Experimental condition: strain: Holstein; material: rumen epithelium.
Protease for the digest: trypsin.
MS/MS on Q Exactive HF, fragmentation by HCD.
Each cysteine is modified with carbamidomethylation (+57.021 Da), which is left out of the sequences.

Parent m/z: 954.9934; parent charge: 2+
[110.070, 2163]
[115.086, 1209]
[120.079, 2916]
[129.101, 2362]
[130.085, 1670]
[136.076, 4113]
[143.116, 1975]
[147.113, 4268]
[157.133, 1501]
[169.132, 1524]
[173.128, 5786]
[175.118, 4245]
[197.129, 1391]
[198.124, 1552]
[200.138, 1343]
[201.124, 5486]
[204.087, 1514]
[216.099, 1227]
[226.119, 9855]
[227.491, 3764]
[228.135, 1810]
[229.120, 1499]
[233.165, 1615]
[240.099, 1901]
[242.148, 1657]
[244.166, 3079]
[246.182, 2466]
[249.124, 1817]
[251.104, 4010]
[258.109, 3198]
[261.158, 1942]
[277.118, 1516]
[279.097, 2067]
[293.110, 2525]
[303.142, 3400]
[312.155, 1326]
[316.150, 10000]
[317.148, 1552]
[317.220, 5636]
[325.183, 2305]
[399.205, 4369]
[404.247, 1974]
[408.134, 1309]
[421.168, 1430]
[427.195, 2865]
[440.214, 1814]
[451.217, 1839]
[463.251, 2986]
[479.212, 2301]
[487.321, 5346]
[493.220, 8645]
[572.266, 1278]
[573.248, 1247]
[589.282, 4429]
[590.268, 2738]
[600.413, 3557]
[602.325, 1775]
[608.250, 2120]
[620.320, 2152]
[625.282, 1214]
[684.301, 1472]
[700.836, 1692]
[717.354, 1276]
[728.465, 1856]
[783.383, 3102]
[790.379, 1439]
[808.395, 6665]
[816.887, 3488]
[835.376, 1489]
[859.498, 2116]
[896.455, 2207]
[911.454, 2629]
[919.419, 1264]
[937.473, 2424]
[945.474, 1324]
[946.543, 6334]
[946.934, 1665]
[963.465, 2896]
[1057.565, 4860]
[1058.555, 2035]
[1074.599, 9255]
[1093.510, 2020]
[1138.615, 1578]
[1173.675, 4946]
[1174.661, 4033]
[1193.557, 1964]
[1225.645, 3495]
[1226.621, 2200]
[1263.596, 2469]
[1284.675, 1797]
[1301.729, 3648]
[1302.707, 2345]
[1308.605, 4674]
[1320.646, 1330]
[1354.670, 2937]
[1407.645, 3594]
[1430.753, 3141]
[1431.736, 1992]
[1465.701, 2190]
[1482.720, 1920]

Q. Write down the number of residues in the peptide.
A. It has 17 residues.

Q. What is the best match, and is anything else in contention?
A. SLDYEQVQSMQLGIAVK
P(correct): 0.99
Also possible: nothing close

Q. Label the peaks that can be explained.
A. 129.101 is y1-H2O, 130.085 is y1-NH3, 136.076 is immonium Y, 147.113 is y1, 173.128 is a2, 201.124 is b2, 242.148 is int(GIA), 246.182 is y2, 316.150 is b3, 317.220 is y3, 451.217 is a4, 479.212 is b4, 487.321 is y5, 600.413 is y6, 608.250 is b5, 728.465 is y7, 835.376 is b7, 859.498 is y8, 946.543 is y9, 1057.565 is y10-NH3, 1074.599 is y10, 1173.675 is y11, 1284.675 is y12-NH3, 1301.729 is y12, 1430.753 is y13

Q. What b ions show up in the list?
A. b2, b3, b4, b5 and b7.

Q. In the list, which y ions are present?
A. y1, y2, y3, y5, y6, y7, y8, y9, y10, y11, y12 and y13.